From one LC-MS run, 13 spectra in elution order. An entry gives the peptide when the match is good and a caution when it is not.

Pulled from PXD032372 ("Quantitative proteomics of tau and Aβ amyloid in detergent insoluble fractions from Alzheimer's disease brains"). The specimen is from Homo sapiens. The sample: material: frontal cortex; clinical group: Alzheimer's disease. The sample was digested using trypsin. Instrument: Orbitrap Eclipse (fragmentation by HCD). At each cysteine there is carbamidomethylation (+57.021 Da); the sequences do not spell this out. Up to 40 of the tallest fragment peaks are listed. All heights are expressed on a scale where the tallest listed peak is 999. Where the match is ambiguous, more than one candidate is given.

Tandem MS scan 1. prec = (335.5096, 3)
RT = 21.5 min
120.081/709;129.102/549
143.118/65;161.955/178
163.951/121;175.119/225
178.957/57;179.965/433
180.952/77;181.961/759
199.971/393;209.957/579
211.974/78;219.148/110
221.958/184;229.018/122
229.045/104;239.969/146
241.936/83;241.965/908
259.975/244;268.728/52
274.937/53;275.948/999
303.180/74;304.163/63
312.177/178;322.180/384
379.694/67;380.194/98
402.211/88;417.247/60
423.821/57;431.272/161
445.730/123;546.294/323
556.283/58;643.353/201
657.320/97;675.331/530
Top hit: FVDPDKQR (99%)
Calculated mass: 1003.5087 Da | Bonds covered: 6 of 7 | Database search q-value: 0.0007 | Measured neutral mass: 1003.507 Da
Peak identities: y1 +R at 175.119, y2 +Q at 303.180, y3 +K at 431.272, y4 +D at 546.294, y5 +P at 643.353, y5 2+ at 322.180, y6 2+ +D at 379.694, a2 at 219.148, imm(F) at 120.081

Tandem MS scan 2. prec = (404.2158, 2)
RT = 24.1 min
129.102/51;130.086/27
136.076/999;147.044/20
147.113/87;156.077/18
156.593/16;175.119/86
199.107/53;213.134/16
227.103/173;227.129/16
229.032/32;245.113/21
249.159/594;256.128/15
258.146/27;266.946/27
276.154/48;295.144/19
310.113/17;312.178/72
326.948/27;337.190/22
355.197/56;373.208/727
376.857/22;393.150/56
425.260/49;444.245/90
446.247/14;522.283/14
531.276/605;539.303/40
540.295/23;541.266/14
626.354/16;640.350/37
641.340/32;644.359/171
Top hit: YISAPEK (99%)
Calculated mass: 806.4174 Da | Bonds covered: 6 of 6 | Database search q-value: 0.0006 | Measured neutral mass: 806.417 Da
Peak identities: y1 +K at 147.113, y2 +E at 276.154, y3 +P at 373.208, y4 +A at 444.245, y5 +S at 531.276, y6 +I at 644.359, y1-H2O at 129.102, y1-NH3 at 130.086, y2-H2O at 258.146, y3-H2O at 355.197, y6-H2O at 626.354, a2 at 249.159, int. PE-CO at 199.107, int. PE at 227.103, int. SAP at 256.128, imm(Y) at 136.076

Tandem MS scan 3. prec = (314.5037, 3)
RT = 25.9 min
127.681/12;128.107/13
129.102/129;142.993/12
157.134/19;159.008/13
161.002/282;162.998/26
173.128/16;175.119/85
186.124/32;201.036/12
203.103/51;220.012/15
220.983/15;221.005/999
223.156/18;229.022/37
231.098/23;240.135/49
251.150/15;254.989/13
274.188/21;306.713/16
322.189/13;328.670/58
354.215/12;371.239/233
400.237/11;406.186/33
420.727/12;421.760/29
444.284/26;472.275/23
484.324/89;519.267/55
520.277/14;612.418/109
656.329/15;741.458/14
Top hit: TALHLACR (90%)
Calculated mass: 940.4913 Da | Bonds covered: 5 of 7 | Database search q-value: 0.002 | Measured neutral mass: 940.489 Da
Peak identities: y1 +R at 175.119, y3 +AC at 406.186, y4 +L at 519.267, y5 +H at 656.329, y5 2+ at 328.670, y7 2+ +AL at 420.727
Further peaks fit a co-eluting peptide: VTEKIPVR/3 at m/z 314.53, with y2 at 274.188, y3 at 371.239, y4 at 484.324, y5 at 612.418, y6 at 741.458

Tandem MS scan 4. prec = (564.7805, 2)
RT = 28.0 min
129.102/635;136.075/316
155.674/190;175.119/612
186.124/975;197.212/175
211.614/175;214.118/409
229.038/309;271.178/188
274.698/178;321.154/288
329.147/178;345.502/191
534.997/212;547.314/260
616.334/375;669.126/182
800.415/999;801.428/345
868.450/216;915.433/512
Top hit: NVDPSPVGESK (90%)
Calculated mass: 1127.5459 Da | Bonds covered: 3 of 10 | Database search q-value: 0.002 | Measured neutral mass: 1127.546 Da
Peak identities: y6 at 616.334, y8 +PS at 800.415, y9 +D at 915.433, b2 +NV at 214.118, b3 +D at 329.147, y1-H2O at 129.102, a2 at 186.124

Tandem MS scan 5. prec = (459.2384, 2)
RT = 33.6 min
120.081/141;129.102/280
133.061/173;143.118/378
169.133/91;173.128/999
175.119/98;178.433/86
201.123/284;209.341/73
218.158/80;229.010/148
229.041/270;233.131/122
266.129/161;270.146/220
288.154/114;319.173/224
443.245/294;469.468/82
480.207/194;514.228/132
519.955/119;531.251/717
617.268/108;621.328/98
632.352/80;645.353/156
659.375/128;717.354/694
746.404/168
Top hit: SLSVPDSGR (99%)
Calculated mass: 916.4614 Da | Bonds covered: 5 of 8 | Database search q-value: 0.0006 | Measured neutral mass: 916.462 Da
Peak identities: y1 +R at 175.119, y3 +SG at 319.173, y5 +PD at 531.251, y5 2+ at 266.129, y7 +SV at 717.354, b2 +SL at 201.123, b3 +S at 288.154, y5-NH3 at 514.228, b3-H2O at 270.146, a2 at 173.128

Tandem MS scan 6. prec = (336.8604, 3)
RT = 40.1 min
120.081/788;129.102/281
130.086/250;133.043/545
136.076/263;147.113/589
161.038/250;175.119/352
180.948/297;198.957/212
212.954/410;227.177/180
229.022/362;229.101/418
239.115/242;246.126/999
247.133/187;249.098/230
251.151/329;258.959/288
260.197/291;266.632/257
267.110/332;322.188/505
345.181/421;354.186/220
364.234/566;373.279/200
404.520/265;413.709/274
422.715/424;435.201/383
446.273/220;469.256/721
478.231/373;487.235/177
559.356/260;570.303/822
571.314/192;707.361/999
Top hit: LHLLPGACK (98%)
Calculated mass: 1007.5586 Da | Bonds covered: 5 of 8 | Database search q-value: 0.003 | Measured neutral mass: 1007.559 Da
Peak identities: y1 +K at 147.113, y4 +GAC at 435.201, y5 2+ +P at 266.632, b2 +LH at 251.151, b3 +L at 364.234, y1-H2O at 129.102, y1-NH3 at 130.086, imm(C(cam)) at 133.043

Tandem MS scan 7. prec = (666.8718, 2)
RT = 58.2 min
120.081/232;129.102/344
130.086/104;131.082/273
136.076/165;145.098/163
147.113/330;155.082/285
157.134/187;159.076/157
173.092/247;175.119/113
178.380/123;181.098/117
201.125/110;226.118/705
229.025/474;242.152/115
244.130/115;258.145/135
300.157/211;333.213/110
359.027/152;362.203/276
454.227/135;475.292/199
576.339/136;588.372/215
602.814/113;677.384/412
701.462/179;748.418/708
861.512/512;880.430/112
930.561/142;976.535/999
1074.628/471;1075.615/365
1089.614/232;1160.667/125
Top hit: AATLDLKSKEEK (80%); ATALDLKSKEEK (10%)
These differ by one swap of neighbours.
Measured neutral mass: 1331.729 Da
Peak identities (top candidate): y1 +K at 147.113, y6 at 748.418, y7 +L at 861.512, y8 +D at 976.535, y9 +L at 1089.614, b3 +AAT at 244.130, y1-H2O at 129.102, y1-NH3 at 130.086, y2-H2O at 258.145, b3-H2O at 226.118, b5-H2O at 454.227
Further peaks fit a co-eluting peptide: SAVGSTQLLLSQK/2 at m/z 666.38, with b2 at 159.076, y3 at 362.203, y4 at 475.292, y5 at 588.372, y6 at 701.462, y8 at 930.561

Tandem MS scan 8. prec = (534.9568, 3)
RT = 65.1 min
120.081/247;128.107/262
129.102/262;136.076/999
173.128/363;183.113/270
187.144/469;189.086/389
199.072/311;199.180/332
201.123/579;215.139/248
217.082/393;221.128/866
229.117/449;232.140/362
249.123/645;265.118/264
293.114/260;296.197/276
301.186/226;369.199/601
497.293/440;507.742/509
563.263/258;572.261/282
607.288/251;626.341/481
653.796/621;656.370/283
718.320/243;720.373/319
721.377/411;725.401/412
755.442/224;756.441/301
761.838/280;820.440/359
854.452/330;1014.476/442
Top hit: DTDLVTSSELLKPGK (60%); other (40%)
Measured neutral mass: 1601.849 Da
Peak identities: y3 +PGK at 301.186, b2 +DT at 217.082, y1-H2O at 129.102, b2-H2O at 199.072, b14-NH3 2+ at 720.373, a2 at 189.086
Further peaks fit a co-eluting peptide: VTLLDASEYECEVEKHGR/4 at m/z 534.51, with b2 at 201.123, y2 at 232.140, y3 at 369.199, y4 at 497.293, y5 at 626.341, y6 at 725.401, y7 at 854.452, y8 at 1014.476

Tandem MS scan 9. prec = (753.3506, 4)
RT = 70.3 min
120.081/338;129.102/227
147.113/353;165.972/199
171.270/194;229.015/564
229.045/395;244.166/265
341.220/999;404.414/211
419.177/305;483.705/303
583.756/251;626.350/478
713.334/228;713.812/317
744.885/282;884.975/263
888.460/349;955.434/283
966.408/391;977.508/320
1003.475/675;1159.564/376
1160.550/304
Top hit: GSHHPDYTALSSGDLGGQAGVDFDPSTPPK (90%)
Calculated mass: 3009.3741 Da | Bonds covered: 10 of 29 | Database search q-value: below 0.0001 | Measured neutral mass: 3009.373 Da
Peak identities: y1 +K at 147.113, y2 +P at 244.166, y3 +P at 341.220, y6 +PST at 626.350, y8 +FD at 888.460, y9 +D at 1003.475, y11 +GV at 1159.564, b4 at 419.177, b9 at 966.408, b9 2+ at 483.705, b11 2+ +LS at 583.756, b29 3+ at 955.434, y1-H2O at 129.102, imm(F) at 120.081

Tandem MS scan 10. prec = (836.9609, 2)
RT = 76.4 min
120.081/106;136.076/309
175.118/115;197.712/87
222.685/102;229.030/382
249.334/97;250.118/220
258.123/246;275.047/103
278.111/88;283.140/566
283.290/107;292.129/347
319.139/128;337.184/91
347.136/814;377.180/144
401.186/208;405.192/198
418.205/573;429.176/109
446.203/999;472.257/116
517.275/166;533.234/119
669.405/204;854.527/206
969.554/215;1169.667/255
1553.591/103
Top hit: AWFVSLDGKPVAQVR (99%)
Calculated mass: 1671.9097 Da | Bonds covered: 7 of 14 | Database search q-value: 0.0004 | Measured neutral mass: 1671.907 Da
Peak identities: y1 +R at 175.118, y6 at 669.405, y8 +GK at 854.527, y9 +D at 969.554, y11 +SL at 1169.667, b2 +AW at 258.123, b3 +F at 405.192, imm(F) at 120.081

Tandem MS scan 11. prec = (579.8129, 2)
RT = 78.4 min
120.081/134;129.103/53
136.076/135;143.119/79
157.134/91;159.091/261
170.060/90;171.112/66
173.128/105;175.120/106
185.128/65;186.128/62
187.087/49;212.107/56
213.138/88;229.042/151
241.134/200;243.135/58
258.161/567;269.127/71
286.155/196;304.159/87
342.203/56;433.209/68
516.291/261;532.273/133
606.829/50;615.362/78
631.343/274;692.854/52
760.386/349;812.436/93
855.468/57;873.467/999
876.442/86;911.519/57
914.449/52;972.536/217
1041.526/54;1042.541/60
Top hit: WVLEVVEER (99%)
Calculated mass: 1157.6081 Da | Bonds covered: 8 of 8 | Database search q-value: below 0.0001 | Measured neutral mass: 1157.611 Da
Peak identities: y1 +R at 175.120, y2 +E at 304.159, y3 +E at 433.209, y4 +V at 532.273, y5 +V at 631.343, y6 +E at 760.386, y7 +L at 873.467, y8 +V at 972.536, b2 +WV at 286.155, b7 at 855.468, a2 at 258.161, int. LE at 243.135, int. VLE at 342.203, imm(W) at 159.091

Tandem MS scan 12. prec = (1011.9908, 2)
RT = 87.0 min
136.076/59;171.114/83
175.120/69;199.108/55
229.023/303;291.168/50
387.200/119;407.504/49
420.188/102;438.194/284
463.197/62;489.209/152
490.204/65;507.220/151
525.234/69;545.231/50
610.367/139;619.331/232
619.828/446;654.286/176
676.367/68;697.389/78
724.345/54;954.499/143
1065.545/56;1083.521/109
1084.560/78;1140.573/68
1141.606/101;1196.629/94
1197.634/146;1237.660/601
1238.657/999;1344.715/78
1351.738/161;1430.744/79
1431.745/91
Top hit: FSASEASFLEGEASPPLGAR (90%)
Calculated mass: 2021.9694 Da | Bonds covered: 6 of 19 | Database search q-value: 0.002 | Measured neutral mass: 2021.967 Da
Peak identities: y1 +R at 175.120, y6 at 610.367, y7 +S at 697.389, y10 +GEA at 954.499, y12 +LE at 1196.629, y14 +SF at 1430.744, y11-H2O at 1065.545, y14 13C at 1431.745

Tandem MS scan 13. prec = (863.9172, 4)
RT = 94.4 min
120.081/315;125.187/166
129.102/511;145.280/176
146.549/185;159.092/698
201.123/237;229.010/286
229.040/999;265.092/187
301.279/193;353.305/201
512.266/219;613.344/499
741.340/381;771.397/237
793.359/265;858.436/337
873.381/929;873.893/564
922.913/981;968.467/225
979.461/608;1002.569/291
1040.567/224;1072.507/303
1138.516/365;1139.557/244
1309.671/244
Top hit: KIPALTENDPETWIVCNFSVDHDSAPLNNR (90%)
Calculated mass: 3451.6467 Da | Bonds covered: 8 of 29 | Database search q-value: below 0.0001 | Measured neutral mass: 3451.640 Da
Peak identities: y5 at 613.344, y7 +SA at 771.397, y10 +DHD at 1138.516, y14 2+ at 793.359, y15 2+ +C at 873.381, y16 2+ +V at 922.913, y17 2+ +I at 979.461, y18 2+ +W at 1072.507, b12 at 1309.671, int. PALTE at 512.266, imm(F) at 120.081, imm(W) at 159.092